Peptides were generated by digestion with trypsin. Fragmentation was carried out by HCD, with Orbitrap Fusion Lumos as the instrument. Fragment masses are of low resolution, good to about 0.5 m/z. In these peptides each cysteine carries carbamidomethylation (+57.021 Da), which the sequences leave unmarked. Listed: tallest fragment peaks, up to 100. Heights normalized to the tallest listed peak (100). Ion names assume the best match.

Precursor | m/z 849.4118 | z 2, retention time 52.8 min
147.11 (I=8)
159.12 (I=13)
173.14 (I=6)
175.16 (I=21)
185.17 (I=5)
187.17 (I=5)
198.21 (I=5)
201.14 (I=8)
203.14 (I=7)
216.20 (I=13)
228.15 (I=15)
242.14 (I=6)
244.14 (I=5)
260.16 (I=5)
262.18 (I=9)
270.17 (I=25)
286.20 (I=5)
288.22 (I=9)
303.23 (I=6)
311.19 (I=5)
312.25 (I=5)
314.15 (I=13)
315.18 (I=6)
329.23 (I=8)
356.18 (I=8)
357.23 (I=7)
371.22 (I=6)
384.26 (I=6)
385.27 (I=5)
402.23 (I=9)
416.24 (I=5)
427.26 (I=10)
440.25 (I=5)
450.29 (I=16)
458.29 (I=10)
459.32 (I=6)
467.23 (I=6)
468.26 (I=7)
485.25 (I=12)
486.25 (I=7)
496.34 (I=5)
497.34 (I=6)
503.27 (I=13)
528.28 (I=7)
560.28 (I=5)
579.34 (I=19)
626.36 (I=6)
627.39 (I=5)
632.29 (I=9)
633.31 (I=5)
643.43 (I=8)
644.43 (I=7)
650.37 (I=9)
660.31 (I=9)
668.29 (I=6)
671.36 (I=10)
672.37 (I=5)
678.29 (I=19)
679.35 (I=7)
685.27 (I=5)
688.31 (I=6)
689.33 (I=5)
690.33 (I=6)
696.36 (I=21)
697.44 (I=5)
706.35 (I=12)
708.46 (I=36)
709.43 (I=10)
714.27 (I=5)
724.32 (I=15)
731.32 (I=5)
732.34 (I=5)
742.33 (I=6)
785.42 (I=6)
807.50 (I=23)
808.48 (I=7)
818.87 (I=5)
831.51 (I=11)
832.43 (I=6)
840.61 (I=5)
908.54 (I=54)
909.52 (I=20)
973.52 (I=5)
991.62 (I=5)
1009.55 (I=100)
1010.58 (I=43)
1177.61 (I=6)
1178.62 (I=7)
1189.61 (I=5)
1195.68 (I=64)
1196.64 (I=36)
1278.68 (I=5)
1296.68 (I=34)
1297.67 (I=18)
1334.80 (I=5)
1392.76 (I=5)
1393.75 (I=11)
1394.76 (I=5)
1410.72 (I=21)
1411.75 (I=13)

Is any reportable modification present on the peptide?
No.

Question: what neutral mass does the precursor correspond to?
From (m/z − 1.00728) × 2 we get 1696.809 Da.

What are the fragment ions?
303.23,y2
450.29,y3
579.34,y4
708.46,y5
807.50,y6
908.54,y7
1009.55,y8
1195.68,y9
1296.68,y10
1410.72,y11
288.22,b3
402.23,b4
503.27,b5
689.33,b6
286.20,y2-NH3
690.33,y5-H2O
991.62,y8-H2O
1177.61,y9-H2O
1178.62,y9-NH3
1278.68,y10-H2O
1392.76,y11-H2O
1393.75,y11-NH3
270.17,b3-H2O
384.26,b4-H2O
485.25,b5-H2O
671.36,b6-H2O
973.52,b9-NH3
147.11,a2
260.16,a3
175.16,b2 or y1
840.61,precursor-H2O²⁺
159.12,immonium W
709.43,y5+i
808.48,y6+i
909.52,y7+i
1010.58,y8+i
1196.64,y9+i
1297.67,y10+i
1394.76,y11-NH3+i
1411.75,y11+i

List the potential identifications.
  SSLNTWTTVEEFQR (prob. 0.99)

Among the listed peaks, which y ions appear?
y2, y3, y4, y5, y6, y7, y8, y9, y10 and y11.

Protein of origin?
Uncharacterized protein (Tb06.3A7.1244, Q585A6), residues 97 to 110.

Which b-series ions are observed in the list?
b3, b4, b5 and b6.

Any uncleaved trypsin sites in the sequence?
Zero.